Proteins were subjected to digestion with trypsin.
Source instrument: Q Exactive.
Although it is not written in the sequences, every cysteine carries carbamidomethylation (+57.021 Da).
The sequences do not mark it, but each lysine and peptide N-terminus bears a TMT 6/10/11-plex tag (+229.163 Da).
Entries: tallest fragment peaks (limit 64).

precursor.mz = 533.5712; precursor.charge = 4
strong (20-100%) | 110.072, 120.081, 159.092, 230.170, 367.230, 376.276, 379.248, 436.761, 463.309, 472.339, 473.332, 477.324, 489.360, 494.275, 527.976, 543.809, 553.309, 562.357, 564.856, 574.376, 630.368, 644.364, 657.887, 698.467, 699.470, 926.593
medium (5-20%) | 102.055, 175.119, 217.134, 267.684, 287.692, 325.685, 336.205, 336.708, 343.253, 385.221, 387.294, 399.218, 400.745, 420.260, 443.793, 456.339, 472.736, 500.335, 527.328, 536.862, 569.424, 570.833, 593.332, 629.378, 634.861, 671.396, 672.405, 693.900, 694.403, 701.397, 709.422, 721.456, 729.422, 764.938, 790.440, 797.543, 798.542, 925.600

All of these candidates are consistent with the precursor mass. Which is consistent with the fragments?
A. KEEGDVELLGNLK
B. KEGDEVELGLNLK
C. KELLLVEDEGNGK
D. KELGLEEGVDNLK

Candidate D, KELGLEEGVDNLK. b and y ion matches: 4 for A, 4 for B, 1 for C and 8 for D.

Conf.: 99%
Peak labels:
- y1 +K, 376.276
- y2 +L, 489.360
- b4^2, 443.793
- b5^2 +L, 500.335
- b6^2 +E, 564.856
- b7^2 +E, 629.378
- b8^2 +G, 657.887
- b10^2 +VD, 764.938
- y4-NH3, 701.397
- y5-NH3^2, 400.745
- b2-H2O, 698.467
- imm(E), 102.055
- tag ion, 230.170